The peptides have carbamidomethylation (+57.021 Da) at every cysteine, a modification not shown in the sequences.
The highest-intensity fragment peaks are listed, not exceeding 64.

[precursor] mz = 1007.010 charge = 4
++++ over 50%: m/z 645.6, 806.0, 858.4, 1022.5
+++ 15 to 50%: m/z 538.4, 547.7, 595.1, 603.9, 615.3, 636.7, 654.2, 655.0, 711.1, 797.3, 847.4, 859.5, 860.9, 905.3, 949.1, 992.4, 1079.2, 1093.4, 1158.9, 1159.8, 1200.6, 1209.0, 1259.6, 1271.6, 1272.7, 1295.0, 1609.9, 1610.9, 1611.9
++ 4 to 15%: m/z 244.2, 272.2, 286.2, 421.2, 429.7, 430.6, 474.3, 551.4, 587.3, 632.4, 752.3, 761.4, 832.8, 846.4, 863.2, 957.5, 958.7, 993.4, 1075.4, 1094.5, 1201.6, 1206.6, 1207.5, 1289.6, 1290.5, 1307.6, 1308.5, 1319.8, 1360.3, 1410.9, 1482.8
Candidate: NNPHGETLETLTMATVCLFSAQPQLADQVPPLGHLPK (prob. 0.99)
Modifications: only the fixed ones
Formula: C177H282N48O55S2
Matched intensity: 56%
Bonds covered: 17 of 36
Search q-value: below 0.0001
Taxon: Homo sapiens
Measured neutral mass: 4024.011 Da
Fragment assignments: 244.2: y2; 429.7: y8++; 551.4: y5; 603.9: b11++; 654.2: b12++; 761.4: y7; 806.0: b15++ or y22+++; 846.4: b8-NH3 or b16-H2O++; 858.4: y8; 859.5: y8 isotope; 863.2: b8; 905.3: y17++; 957.5: y9; 992.4: b9; 993.4: b9 isotope; 1022.5: y19++; 1075.4: b10-H2O; 1093.4: b10; 1094.5: b10 isotope; 1158.9: y21++; 1200.6: y11; 1201.6: y11 isotope; 1206.6: b11; 1207.5: b11 isotope; 1209.0: b22++; 1271.6: y12; 1272.7: y12 isotope; 1289.6: b12-H2O; 1290.5: b12-H2O isotope; 1307.6: b12; 1308.5: b12 isotope; 1609.9: y15; 1610.9: b15; 1611.9: b15 isotope

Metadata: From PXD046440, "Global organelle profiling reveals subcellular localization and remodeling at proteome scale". Species listed for the study: Homo sapiens and Human coronavirus OC43. Sample conditions: strain: HEK293; material: cells. Protease used: trypsin. Fragment spectra were generated by HCD and measured on Orbitrap Fusion Lumos. Fragment m/z values are accurate only to about 0.5.